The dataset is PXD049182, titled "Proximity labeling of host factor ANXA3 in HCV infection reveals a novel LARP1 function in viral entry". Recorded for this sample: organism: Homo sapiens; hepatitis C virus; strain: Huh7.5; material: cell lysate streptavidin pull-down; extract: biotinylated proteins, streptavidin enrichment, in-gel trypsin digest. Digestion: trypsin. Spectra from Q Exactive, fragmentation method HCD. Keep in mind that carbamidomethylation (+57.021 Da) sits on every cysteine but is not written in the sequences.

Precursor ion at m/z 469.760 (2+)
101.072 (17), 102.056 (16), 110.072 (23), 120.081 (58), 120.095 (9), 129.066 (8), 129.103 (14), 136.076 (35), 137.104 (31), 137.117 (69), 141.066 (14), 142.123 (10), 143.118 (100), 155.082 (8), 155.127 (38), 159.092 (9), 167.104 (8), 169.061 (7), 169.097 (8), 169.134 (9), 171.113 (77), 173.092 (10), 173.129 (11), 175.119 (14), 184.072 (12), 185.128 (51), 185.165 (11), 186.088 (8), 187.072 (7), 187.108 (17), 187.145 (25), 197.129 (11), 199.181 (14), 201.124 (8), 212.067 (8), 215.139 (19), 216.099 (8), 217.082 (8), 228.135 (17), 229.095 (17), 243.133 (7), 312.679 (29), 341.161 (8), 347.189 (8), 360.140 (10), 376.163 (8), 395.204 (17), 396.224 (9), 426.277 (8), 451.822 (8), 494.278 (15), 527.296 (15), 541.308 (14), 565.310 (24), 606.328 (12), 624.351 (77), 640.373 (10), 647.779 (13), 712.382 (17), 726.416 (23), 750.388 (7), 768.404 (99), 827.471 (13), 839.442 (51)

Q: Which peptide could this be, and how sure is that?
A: VAGSPGWVR(+10)
Conf.: 0.99

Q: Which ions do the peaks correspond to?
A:
m/z 101.072: int AG-CO
m/z 129.066: int AG
m/z 143.118: a2
m/z 155.082: int PG
m/z 159.092: imm(W)
m/z 171.113: b2
m/z 185.128: y1
m/z 216.099: int AGS
m/z 228.135: b3
m/z 312.679: y5++
m/z 341.161: int PGW
m/z 347.189: y6-H2O++
m/z 527.296: y4
m/z 624.351: y5
m/z 750.388: y7-H2O
m/z 768.404: y7
m/z 839.442: y8

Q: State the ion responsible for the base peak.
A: m/z 143.118 is identified as a2, representing the first 2 residues (VA), charge 1+, minus CO.